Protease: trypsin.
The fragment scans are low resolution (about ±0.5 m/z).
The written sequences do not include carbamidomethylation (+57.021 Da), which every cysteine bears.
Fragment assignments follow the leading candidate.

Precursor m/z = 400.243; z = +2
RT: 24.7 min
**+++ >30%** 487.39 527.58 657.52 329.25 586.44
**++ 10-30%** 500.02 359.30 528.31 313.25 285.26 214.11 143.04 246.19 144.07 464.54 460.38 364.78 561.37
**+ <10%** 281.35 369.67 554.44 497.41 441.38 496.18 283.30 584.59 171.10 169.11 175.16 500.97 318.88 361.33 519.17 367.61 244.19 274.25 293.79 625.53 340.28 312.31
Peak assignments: 175.16 y(1) +R, 246.19 y(2) +A, 359.30 y(3) +L, 487.39 y(4) +Q, 244.19 y(4)++, 586.44 y(5) +V, 293.79 y(5)++, 657.52 y(6) +A, 329.25 y(6)++, 364.78 y(7)++ +A, 143.04 b(2) +AA, 214.11 b(3) +A, 313.25 b(4) +V, 441.38 b(5) +Q, 554.44 b(6) +L, 625.53 b(7) +A
Best candidate: AAAVQLAR, 0.99
Modified residues: none; Formula: C34H62N12O10; Share of listed intensity explained: 53%; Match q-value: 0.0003